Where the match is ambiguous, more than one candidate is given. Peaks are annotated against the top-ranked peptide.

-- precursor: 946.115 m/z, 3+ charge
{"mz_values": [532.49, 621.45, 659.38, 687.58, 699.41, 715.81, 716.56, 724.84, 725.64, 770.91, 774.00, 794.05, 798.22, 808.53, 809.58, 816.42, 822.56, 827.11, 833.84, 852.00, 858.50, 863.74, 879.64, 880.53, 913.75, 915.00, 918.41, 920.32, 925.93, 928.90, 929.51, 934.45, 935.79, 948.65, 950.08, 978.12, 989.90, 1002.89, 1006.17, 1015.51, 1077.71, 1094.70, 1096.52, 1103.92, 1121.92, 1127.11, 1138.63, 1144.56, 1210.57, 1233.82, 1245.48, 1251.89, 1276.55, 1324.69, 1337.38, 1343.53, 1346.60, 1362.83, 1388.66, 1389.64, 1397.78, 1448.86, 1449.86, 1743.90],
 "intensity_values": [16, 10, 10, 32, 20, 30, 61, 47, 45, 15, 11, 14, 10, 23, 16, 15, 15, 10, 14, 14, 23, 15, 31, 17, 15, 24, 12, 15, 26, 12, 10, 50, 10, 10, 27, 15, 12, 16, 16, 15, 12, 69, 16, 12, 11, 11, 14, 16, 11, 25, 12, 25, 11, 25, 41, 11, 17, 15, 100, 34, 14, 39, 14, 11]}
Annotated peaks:
- 532.49: y5
- 808.53: y7 +YL
- 879.64: y8 +A
- 1094.70: y10 +NT
- 1448.86: y14
- 724.84: y14++
- 699.41: b6
- 1388.66: b12
- 794.05: b14++ +PT
- 822.56: b15++ +G
- 928.90: b17++ +VN
- 1096.52: b20++ +TAY
- 880.53: y8 isotope
- 1389.64: b12 isotope
- 1449.86: y14 isotope
Sequences that fit:
* LMDMAHQEGM(+15.99)DLPTGVNTAYLNSIAK: 75%
* LMDM(+15.99)AHQEGMDLPTGVNTAYLNSIAK: 10%
* LM(+15.99)DMAHQEGMDLPTGVNTAYLNSIAK: 5%
The site of the modification is ambiguous.

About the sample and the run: Organisms in this study: Bathymodiolus thermophilus and Bathymodiolus azoricus. Peptides were produced with trypsin as the protease. Expect fragment mass errors of up to 0.5 m/z.